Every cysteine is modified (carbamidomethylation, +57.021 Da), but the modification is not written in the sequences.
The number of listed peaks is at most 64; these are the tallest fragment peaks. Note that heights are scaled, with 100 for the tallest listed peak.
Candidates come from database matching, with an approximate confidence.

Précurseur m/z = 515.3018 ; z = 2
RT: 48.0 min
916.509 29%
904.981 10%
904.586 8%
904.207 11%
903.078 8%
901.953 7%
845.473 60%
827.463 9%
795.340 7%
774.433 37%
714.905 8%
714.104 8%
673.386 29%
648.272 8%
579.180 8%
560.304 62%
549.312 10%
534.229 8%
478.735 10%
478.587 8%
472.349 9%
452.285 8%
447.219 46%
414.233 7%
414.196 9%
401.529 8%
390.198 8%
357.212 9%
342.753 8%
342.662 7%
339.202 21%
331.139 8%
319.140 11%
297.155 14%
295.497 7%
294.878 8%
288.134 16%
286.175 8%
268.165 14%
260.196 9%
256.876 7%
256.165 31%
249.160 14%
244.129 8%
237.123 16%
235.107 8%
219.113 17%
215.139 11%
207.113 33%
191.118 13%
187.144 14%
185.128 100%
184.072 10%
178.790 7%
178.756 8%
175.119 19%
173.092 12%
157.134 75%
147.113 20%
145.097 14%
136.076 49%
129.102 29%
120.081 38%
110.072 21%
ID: LAATILGNEK [confident, 99%]
Mods: none
Chemical formula: C45H80N12O15
Error: +2.4 ppm
Explained intensity: 58%
Taxon: Phaffia rhodozyma
Residues the ladder does not order: N8-E9
Marked peaks: 185.128 = b2, 157.134 = a2, 560.304 = y5, 845.473 = y8, 447.219 = y4, 774.433 = y7, 256.165 = b3, 916.509 = y9, 129.102 = y1-H2O, 673.386 = y6, 339.202 = b4-H2O, 147.113 = y1, 268.165 = internal ATI-H2O, 187.144 = internal TI-CO, 145.097 = internal AT-CO, 173.092 = internal AT, 215.139 = internal TI, 827.463 = y8-H2O, 414.196 = internal LGNE, 357.212 = b4, 452.285 = b5-H2O, 286.175 = internal ATI, 244.129 = internal AAT, 390.198 = y3, 414.233 = y8-H2O^2+

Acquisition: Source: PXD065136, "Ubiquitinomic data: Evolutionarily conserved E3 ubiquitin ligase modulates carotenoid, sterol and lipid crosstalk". Source species: Phaffia rhodozyma. Digestion protease: trypsin. Spectra from Q Exactive HF-X, fragmentation method HCD.